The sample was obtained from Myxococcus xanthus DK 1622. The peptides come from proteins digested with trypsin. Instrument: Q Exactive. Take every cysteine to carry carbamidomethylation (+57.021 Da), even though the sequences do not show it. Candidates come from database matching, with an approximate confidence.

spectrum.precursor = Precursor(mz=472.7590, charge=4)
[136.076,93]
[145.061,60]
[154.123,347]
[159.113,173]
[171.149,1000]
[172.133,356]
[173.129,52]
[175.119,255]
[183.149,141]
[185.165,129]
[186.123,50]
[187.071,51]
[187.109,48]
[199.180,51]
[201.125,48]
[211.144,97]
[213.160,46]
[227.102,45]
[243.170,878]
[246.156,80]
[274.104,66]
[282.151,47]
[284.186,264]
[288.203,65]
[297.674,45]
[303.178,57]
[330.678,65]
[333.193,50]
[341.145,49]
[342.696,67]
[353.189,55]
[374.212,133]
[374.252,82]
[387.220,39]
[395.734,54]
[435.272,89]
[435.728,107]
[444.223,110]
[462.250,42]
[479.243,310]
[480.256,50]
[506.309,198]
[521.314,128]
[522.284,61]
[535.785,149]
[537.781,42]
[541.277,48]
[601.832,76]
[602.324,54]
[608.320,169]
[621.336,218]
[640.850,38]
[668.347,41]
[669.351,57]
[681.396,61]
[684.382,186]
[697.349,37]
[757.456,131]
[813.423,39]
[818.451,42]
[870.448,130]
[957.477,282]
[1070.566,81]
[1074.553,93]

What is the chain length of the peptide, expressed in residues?
The peptide is 16 residues long.

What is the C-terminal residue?
R (arginine).

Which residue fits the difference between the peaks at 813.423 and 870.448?
The spacing of 57.025 matches glycine (G), whose residue mass is 57.021.

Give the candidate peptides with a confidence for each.
1) FGKFQPLISGEYFKAR (99%)

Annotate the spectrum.
y8^2+	479.243
y8	957.477
y1	175.119
y5	684.382
b5	608.320
y9^2+	535.785
y7	870.448
y4	521.314
y7^2+	435.728
imm(Y)	136.076
y3	374.252
y9	1070.566
y2	246.156
y5^2+	342.696
internal-SGE	274.104
b6^2+	353.189
b4	480.256
b3	333.193
b4-H2O	462.250
b7	818.451
y6	813.423
y11^2+	640.850